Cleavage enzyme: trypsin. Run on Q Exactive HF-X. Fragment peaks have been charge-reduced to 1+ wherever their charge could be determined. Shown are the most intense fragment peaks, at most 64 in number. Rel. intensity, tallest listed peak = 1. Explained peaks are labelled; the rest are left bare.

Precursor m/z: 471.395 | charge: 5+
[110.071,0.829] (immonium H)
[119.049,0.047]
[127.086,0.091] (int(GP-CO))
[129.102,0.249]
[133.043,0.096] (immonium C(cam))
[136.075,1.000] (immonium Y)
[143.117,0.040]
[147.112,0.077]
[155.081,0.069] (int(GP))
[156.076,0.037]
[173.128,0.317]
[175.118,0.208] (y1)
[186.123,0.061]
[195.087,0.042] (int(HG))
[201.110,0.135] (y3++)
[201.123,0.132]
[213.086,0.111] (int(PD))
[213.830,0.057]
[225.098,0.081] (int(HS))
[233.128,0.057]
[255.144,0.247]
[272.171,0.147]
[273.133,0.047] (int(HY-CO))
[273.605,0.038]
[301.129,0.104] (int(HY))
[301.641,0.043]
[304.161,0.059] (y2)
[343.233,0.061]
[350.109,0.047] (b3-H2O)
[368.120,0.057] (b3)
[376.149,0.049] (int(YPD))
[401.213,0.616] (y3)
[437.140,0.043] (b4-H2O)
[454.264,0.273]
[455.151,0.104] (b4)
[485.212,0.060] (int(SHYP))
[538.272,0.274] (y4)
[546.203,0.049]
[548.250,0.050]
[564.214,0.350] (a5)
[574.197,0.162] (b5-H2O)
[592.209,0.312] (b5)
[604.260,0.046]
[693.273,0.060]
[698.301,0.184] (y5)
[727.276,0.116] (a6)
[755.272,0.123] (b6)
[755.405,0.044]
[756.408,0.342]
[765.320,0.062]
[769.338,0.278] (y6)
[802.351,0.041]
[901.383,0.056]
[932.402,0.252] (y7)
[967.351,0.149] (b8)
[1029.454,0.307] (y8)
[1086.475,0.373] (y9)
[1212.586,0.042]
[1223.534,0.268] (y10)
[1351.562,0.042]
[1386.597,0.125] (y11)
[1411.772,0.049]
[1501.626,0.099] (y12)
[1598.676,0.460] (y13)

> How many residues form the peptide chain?
Peptide length = 19 residues.

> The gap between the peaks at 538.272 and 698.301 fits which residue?
Peak-to-peak difference 160.029; matches cysteine (C) with carbamidomethylation, residue mass 160.031.

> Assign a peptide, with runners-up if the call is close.
DDHSHYPDYHGPYAC[+57.0215]HPER
Est. probability: 0.99
Lower-ranked matches: nothing close

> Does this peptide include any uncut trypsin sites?
No missed sites.

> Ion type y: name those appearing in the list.
y1, y2, y3, y4, y5, y6, y7, y8, y9, y10, y11, y12 and y13.